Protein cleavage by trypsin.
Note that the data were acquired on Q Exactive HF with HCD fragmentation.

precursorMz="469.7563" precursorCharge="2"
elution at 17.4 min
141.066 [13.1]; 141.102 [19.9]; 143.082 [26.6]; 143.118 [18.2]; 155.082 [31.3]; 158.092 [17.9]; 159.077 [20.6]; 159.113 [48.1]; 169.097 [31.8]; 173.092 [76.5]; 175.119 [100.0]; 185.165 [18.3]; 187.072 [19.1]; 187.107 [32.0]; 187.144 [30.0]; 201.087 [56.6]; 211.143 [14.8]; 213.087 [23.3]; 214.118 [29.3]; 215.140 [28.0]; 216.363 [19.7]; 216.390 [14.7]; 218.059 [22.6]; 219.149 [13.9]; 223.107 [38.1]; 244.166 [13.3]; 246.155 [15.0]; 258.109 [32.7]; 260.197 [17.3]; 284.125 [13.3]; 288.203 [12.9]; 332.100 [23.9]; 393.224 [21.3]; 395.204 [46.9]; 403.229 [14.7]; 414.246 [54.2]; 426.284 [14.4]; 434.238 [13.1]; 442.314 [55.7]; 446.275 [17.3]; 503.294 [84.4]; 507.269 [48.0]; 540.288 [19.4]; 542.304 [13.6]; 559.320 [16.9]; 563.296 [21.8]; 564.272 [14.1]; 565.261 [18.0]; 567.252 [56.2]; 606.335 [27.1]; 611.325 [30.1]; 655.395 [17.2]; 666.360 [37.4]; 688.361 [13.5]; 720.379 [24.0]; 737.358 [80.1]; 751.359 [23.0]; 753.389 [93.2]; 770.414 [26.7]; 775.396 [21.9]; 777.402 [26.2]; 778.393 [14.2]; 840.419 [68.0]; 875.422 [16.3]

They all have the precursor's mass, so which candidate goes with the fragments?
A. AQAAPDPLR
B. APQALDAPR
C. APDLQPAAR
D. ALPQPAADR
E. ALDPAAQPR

C, that is, APDLQPAAR. Totals of matched b and y ions: 3 for A, 4 for B, 9 for C, 2 for D and 3 for E.

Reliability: confident
Peak identities: 141.102 is a2 | 158.092 is y1-NH3 | 169.097 is b2 | 175.119 is y1 | 246.155 is y2 | 284.125 is b3 | 414.246 is y4 | 434.238 is y8++ | 542.304 is y5 | 655.395 is y6 | 753.389 is y7-NH3 | 770.414 is y7